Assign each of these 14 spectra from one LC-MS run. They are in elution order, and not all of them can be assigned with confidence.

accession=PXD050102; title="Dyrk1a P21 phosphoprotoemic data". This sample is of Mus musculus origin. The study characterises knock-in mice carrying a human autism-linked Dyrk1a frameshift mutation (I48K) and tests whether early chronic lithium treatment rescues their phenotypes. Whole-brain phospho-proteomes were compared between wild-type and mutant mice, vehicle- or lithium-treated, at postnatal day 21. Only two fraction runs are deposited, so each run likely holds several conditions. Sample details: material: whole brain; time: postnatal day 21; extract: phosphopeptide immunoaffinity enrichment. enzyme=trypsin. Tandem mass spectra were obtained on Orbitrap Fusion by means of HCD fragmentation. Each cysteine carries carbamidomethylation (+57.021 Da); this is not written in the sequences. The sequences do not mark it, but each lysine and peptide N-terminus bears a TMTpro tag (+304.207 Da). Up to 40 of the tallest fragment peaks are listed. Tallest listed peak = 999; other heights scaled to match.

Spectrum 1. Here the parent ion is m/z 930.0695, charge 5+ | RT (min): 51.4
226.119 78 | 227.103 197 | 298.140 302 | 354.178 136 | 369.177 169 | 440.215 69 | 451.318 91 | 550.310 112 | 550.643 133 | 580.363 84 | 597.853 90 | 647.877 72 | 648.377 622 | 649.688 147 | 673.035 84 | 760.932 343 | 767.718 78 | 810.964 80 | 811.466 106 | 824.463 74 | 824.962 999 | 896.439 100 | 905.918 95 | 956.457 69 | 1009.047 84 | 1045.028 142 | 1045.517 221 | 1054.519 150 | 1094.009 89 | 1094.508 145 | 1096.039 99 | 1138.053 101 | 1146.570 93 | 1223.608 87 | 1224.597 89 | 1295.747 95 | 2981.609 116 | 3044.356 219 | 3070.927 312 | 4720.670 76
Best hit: KAQEETPQQPEAAAAVT[+79.9663]TPVTPAGHSHPETNSN[+0.9840]EK (doubtful, 20%); or KAQEETPQQPEAAAAVT[+79.9663]TPVTPAGHSHPETN[+0.9840]SNEK (doubtful, 20%)
Ion assignments (first sequence): int. PQ at 226.119; int. PE at 227.103; int. PEA at 298.140; int. PQQ at 354.178; int. PEAA at 369.177; int. PEAAA at 440.215; y1+ at 451.318; y2+ at 580.363; b5++ at 597.853; b6++ at 648.377; b8++ at 760.932; b9++ at 824.962; y14-H2O++ at 896.439; b13++ at 1009.047; y17-H2O++ at 1045.028; y17-NH3++ at 1045.517; y18-NH3++ at 1096.039; y8+ at 1223.608; b6+ at 1295.747

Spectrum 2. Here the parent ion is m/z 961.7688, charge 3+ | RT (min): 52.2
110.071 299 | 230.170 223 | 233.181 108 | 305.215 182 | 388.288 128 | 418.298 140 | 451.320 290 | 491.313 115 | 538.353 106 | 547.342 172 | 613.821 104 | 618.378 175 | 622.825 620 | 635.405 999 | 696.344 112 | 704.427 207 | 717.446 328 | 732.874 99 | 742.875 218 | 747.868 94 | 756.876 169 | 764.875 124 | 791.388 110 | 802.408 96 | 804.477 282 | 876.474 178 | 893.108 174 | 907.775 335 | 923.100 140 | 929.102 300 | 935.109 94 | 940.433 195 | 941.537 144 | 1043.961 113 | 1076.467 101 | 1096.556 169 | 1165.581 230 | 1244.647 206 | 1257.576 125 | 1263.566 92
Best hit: LEAVSHTSDM[+15.9949]HCGYGDS[+79.9663]PSK picked at isotope +1 (confident, 99%)
Theoretical neutral mass: 2881.2909 Da; Protein match: Adenylyl cyclase-associated protein 1 (Cap1, P40124)
Ion assignments: Imm-H at 110.071; intact tag at 305.215; b1+ at 418.298; y1+ at 451.320; y2+ at 538.353; b2+ at 547.342; b9-H2O++ at 613.821; b3+ at 618.378; b9++ at 622.825; y3+ at 635.405; b10++ at 696.344; y4-H3PO4+ at 704.427; b4+ at 717.446; b11++ at 764.875; y4+ at 802.408; b5+ at 804.477; y6-H3PO4+ at 876.474; b6+ at 941.537; y8-H3PO4+ at 1096.556; b9+ at 1244.647

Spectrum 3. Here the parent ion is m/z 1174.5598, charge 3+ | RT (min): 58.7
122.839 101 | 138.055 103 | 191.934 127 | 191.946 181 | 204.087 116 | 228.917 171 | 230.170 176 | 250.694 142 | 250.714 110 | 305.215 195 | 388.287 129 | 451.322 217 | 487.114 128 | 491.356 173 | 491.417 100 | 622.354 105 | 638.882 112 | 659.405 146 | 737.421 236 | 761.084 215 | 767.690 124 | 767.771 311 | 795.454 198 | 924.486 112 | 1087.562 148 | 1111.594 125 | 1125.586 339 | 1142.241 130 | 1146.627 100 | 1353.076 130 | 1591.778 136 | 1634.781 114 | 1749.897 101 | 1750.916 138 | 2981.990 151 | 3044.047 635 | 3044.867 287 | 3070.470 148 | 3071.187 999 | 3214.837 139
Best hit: QKPENAAGS[+79.9663]PDEEDYDYESQEK (fairly confident, 90%)
Theoretical neutral mass: 3520.6341 Da; Protein match: Microtubule-associated protein 1B (Map1b, P14873)
Ion assignments: intact tag at 305.215; y1+ at 451.322; b6++ at 638.882; b9-H3PO4++ at 737.421; y4+ at 795.454; y6+ at 1087.562

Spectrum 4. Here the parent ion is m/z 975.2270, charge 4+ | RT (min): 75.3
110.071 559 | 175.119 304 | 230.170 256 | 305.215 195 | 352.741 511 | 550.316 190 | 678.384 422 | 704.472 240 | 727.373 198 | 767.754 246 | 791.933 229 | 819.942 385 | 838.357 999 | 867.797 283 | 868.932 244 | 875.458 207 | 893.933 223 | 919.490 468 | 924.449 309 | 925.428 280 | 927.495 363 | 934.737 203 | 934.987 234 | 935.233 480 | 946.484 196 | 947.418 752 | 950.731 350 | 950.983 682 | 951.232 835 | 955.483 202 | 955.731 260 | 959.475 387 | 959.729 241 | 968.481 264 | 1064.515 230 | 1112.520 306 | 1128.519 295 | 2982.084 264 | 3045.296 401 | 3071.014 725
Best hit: SASM[+15.9949]NESTPTGITDHIAQGPEPNLEES[+79.9663]PKR (fairly confident, 90%)
Theoretical neutral mass: 3896.8749 Da; Protein match: OCIA domain-containing protein 1 (Ociad1, Q9CRD0)
Ion assignments: Imm-H at 110.071; y1+ at 175.119; intact tag at 305.215; y3++ at 352.741; b3+ at 550.316; y9-H3PO4++ at 678.384; y3+ at 704.472; y9++ at 727.373; y12-H3PO4++ at 819.942; y12++ at 868.932; y14-H3PO4++ at 919.490; y13-NH3++ at 924.449; b15++ at 925.428; prec-H3PO4++++ at 950.731; prec-H3PO4++++ 13C at 950.983; prec-H3PO4++++ 13C2 at 951.232; y14-H2O++ at 959.475; y14++ at 968.481; b8-CH4SO+ at 1064.515; y6-NH3+ at 1112.520; b8+ at 1128.519

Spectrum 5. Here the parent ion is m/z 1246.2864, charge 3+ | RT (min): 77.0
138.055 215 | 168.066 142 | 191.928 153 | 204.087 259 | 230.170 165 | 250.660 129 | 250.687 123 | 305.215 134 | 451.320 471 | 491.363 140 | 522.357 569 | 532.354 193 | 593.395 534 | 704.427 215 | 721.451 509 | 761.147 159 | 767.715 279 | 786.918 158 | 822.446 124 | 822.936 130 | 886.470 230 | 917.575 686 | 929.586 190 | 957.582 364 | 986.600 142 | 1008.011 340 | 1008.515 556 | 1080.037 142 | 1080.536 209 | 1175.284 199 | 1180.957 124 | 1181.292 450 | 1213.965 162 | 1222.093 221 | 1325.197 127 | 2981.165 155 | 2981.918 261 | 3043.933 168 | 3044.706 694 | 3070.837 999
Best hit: ARPSQLPEQSSSAQQN[+0.9840]GS[+79.9663]VSDIS[+79.9663]PVQAAK (leaning, 70%); or ARPSQLPEQSSSAQQNGSVS[+79.9663]DIS[+79.9663]PVQAAK picked at isotope +1 (doubtful, 10%); or ARPSQLPEQSSSAQQNGS[+79.9663]VSDIS[+79.9663]PVQAAK picked at isotope +1 (doubtful, 5%)
Protein match: Kinesin-like protein KIF2A (Kif2a, P28740)
Ion assignments (first sequence): intact tag at 305.215; y1+ at 451.320; y2+ at 522.357; b2+ at 532.354; y3+ at 593.395; y4-NH3+ at 704.427; y4+ at 721.451; b12++ at 786.918; b13++ at 822.446; b14++ at 886.470; y6+ at 917.575; a6+ at 929.586; b6+ at 957.582; y7-H3PO4+ at 986.600; b16++ at 1008.011; b16++ 13C at 1008.515

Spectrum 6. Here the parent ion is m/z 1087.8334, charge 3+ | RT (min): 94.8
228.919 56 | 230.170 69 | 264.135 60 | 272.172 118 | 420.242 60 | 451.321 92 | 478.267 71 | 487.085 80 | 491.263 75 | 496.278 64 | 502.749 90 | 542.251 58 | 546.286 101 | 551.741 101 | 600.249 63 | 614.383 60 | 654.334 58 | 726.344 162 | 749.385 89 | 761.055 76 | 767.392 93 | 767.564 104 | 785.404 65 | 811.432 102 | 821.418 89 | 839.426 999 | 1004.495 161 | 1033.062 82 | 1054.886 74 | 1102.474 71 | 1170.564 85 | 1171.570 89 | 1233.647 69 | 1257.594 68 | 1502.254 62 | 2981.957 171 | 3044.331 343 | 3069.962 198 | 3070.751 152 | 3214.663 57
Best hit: SSCSLPPSLTTSTLASPS[+79.9663]PPSS[+79.9663]GHSTPR picked at isotope +1 (doubtful, 25%); or SSCSLPPSLTTSTLASPS[+79.9663]PPS[+79.9663]SGHSTPR picked at isotope +1 (doubtful, 15%)
Positional isomers that this scan does not fully resolve.
Ion assignments (first sequence): y2+ at 272.172; int. PPSLT at 496.278; y10-H3PO4++ at 502.749; y10++ at 551.741; y6+ at 654.334; b4+ at 726.344; a5+ at 811.432; b5-H2O+ at 821.418; b5+ at 839.426; y10-H3PO4+ at 1004.495; y10+ at 1102.474; b9+ at 1233.647

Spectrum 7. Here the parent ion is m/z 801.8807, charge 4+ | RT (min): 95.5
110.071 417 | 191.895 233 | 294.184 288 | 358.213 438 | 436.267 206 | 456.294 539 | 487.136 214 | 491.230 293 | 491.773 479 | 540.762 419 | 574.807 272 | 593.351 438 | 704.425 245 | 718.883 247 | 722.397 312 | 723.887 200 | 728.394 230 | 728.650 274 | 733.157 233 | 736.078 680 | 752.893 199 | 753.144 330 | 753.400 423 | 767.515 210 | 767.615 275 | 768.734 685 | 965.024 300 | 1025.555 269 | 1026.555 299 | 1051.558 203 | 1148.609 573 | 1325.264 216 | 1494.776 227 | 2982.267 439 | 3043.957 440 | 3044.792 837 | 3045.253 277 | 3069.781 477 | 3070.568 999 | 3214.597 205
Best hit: RGS[+79.9663]QPST[+79.9663]PRLS[+79.9663]PTFPESIEHPLAR (leaning, 70%); or RGS[+79.9663]QPST[+79.9663]PRLSPT[+79.9663]FPESIEHPLAR (doubtful, 15%)
Positional isomers that this scan does not fully resolve.
Protein match: RNA-binding E3 ubiquitin-protein ligase MEX3C (Mex3c, Q05A36)
Ion assignments (first sequence): Imm-H at 110.071; b3-H3PO4++ at 294.184; b4-H3PO4++ at 358.213; y4+ at 456.294; b7-H3PO4++ at 540.762; y10++ at 574.807; y5+ at 593.351; y6+ at 722.397; b10-H3PO4++ at 723.887; y17-H3PO4++ at 965.024; y9+ at 1051.558; y10+ at 1148.609

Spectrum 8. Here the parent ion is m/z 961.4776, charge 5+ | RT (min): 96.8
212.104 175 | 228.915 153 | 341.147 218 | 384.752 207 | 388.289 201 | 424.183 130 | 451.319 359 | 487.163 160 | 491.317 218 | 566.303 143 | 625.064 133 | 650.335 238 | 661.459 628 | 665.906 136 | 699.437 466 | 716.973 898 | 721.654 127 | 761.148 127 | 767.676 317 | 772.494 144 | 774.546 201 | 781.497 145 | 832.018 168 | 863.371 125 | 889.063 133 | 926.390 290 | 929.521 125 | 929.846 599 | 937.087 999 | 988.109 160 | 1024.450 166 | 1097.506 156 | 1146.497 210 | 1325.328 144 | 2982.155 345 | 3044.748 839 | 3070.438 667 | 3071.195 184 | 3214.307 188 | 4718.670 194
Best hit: TEDERIT[+79.9663]N[+0.9840]HEDGS[+79.9663]PVNEPNETTPLTEPEKLPLK (fairly confident, 90%)
Theoretical neutral mass: 4802.3398 Da; Protein match: Neural cell adhesion molecule 2 (Ncam2, O35136)
Ion assignments: int. PN at 212.104; int. NEP at 341.147; y1+ at 451.319; b7-H3PO4++ at 566.303; y11+++ at 625.064; b3+ at 650.335; y3+ at 661.459; y7++ at 716.973; y8-H2O++ at 772.494; y4+ at 774.546; y8++ at 781.497; y9++ at 832.018; b11++ at 863.371; b13-H3PO4++ at 926.390; y11++ at 937.087; b15-H3PO4++ at 1024.450

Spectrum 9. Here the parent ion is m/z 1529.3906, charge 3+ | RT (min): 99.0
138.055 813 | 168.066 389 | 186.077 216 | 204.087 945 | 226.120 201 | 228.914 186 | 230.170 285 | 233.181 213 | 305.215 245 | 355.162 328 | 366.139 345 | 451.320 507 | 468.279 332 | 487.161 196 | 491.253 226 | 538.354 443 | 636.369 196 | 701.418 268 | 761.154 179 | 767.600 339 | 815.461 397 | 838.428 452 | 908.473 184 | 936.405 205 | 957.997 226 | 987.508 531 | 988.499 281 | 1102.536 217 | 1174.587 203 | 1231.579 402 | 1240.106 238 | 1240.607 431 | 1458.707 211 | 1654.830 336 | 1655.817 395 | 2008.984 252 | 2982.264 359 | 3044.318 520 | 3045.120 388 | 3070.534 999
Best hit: YVS[+79.9663]SDGTEKEEVTM[+15.9949]QGMPQEPVNIEDGDNYSK picked at isotope +1 (fairly confident, 90%); or YVS[+79.9663]SDGTEKEEVTMQGM[+15.9949]PQEPVNIEDGDNYSK picked at isotope +1 (doubtful, 10%)
Positional isomers that this scan does not fully resolve.
Theoretical neutral mass: 4584.1383 Da; Protein match: Ankyrin-2 (Ank2, Q8C8R3)
Ion assignments (first sequence): int. PQ at 226.120; intact tag at 305.215; int. PQE at 355.162; y1+ at 451.320; b1+ at 468.279; y2+ at 538.354; b3-H3PO4+ at 636.369; y3+ at 701.418; y4+ at 815.461; b5-H3PO4+ at 838.428; b11-H3PO4++ at 908.473; b5+ at 936.405; b12-H3PO4++ at 957.997; y6+ at 987.508; y7+ at 1102.536; b16-H3PO4++ at 1174.587; y8+ at 1231.579; b17-H3PO4++ at 1240.106; b17-H3PO4++ 13C at 1240.607; y10+ at 1458.707; y12+ at 1654.830; b9+ at 1655.817; y15+ at 2008.984

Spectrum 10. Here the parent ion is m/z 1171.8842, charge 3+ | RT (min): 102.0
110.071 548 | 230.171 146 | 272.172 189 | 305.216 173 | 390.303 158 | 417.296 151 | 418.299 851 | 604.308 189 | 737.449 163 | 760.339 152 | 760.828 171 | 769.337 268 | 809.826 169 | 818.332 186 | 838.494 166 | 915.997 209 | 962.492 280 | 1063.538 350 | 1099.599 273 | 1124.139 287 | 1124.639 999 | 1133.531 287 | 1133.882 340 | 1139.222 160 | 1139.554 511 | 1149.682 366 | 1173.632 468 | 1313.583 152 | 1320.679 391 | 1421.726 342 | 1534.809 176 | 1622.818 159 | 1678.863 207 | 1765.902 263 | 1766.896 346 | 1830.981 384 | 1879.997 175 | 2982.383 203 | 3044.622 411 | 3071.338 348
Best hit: SS[+79.9663]FDSSTAEN[+0.9840]HSLSGSLTGSLTGSTLSSASPR (fairly confident, 90%)
Theoretical neutral mass: 3512.6117 Da; Protein match: 5'-AMP-activated protein kinase catalytic subunit alpha-2 (Prkaa2, Q8BRK8)
Ion assignments: Imm-H at 110.071; y2+ at 272.172; intact tag at 305.216; y6+ at 604.308; b12-H3PO4++ at 769.337; b12++ at 818.332; y10+ at 962.492; y11+ at 1063.538; prec-H3PO4+++ at 1139.222; prec-H3PO4+++ 13C at 1139.554; b10-H3PO4+ at 1313.583; y14+ at 1320.679; y15+ at 1421.726; y16+ at 1534.809; y18+ at 1678.863; y19+ at 1765.902; y19+ 13C at 1766.896

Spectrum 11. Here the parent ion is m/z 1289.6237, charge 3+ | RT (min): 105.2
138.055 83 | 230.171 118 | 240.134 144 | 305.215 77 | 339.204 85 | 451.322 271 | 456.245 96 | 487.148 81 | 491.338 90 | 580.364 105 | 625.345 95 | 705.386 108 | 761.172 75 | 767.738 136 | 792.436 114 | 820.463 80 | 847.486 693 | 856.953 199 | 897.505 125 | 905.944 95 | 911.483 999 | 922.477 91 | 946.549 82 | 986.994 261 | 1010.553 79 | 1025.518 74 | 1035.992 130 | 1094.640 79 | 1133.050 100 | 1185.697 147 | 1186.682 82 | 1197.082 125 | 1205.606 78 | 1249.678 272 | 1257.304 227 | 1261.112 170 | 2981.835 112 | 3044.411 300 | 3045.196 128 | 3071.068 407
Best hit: REDGFDFSNEADSSIPGS[+79.9663]PIQHGSTDLGIK picked at isotope +2 (doubtful, 25%); or REDGFDFSNEADSSIPGS[+79.9663]PIQ[+0.9840]HGSTDLGIK picked at isotope +1 (doubtful, 10%); or REDGFDFSNEADS[+79.9663]SIPGSPIQHGSTDLGIK picked at isotope +2 (doubtful, 5%); or REDGFDFSNEADSS[+79.9663]IPGSPIQHGSTDLGIK picked at isotope +2 (doubtful, 5%)
Ion assignments (first sequence): intact tag at 305.215; y1+ at 451.322; b3+ at 705.386; y8+ at 1094.640

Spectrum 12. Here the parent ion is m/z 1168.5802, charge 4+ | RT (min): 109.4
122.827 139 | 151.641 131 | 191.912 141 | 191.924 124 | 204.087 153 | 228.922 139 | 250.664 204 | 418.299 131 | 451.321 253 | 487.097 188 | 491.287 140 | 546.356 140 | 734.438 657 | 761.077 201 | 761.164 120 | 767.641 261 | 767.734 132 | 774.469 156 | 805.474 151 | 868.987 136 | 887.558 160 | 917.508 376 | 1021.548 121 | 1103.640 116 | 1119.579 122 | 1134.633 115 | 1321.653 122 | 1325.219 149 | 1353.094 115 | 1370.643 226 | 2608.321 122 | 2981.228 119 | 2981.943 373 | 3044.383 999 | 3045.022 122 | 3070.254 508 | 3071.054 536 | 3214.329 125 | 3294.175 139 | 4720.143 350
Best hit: unassigned

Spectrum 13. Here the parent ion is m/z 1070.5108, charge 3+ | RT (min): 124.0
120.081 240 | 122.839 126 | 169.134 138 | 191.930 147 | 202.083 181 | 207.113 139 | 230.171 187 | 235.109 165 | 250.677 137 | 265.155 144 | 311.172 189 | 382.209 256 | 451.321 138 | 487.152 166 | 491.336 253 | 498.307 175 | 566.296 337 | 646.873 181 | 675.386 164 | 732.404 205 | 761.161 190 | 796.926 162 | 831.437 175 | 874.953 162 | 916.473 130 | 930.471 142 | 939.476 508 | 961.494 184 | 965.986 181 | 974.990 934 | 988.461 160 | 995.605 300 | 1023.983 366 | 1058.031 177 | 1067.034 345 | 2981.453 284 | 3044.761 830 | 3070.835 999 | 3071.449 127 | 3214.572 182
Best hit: EKEPAEGNES[+79.9663]SEAPSPVNAMNSFV picked at isotope +1 (leaning, 70%); or EKEPAEGNES[+79.9663]SEAPSPVN[+0.9840]AMNSFV (doubtful, 5%); or EKEPAEGNES[+79.9663]SEAPSPVNAMN[+0.9840]SFV (doubtful, 5%); or EKEPAEGNESS[+79.9663]EAPSPVNAMNSFV picked at isotope +1 (doubtful, 5%)
Protein match: Neuronal cell adhesion molecule (Nrcam, Q810U4)
Ion assignments (first sequence): Imm-F at 120.081; int. NS at 202.083; int. SF-CO at 207.113; int. SF at 235.109; y2+ at 265.155; int. PVN at 311.172; int. PVNA at 382.209; b3++ at 498.307; int. PSPVNA at 566.296; b6++ at 646.873; b7++ at 675.386; b8++ at 732.404; b9++ at 796.926; b10-H3PO4++ at 831.437; b11-H3PO4++ at 874.953; b12-H3PO4++ at 939.476; b13-H3PO4++ at 974.990; b12++ at 988.461; b3+ at 995.605; b13++ at 1023.983; b15-H3PO4++ at 1067.034

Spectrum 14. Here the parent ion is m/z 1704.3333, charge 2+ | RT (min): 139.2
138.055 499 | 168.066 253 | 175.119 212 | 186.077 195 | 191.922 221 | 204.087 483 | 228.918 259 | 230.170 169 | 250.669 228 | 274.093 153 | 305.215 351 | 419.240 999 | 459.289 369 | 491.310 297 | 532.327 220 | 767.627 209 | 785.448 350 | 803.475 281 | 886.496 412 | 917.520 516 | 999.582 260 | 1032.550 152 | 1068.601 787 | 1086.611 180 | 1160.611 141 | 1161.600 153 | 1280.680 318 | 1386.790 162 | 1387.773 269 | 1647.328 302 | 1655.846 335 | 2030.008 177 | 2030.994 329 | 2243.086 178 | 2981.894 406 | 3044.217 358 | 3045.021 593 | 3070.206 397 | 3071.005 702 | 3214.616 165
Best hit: PGPTQTLS[+79.9663]PN[+0.9840]GENNNDIIQDNGTIIPFR (fairly confident, 85%)
Theoretical neutral mass: 3406.6367 Da; Protein match: Microtubule-associated protein RP/EB family member 2 (Mapre2, Q8R001)
Ion assignments: y1+ at 175.119; intact tag at 305.215; y3+ at 419.240; b2+ at 459.289; y4+ at 532.327; b5+ at 785.448; y7+ at 803.475; b6+ at 886.496; y8+ at 917.520; b7+ at 999.582; y9+ at 1032.550; b8-H3PO4+ at 1068.601; y10+ at 1160.611; b10-H3PO4+ at 1280.680; y12+ at 1386.790; y18+ at 2030.008; y18+ 13C at 2030.994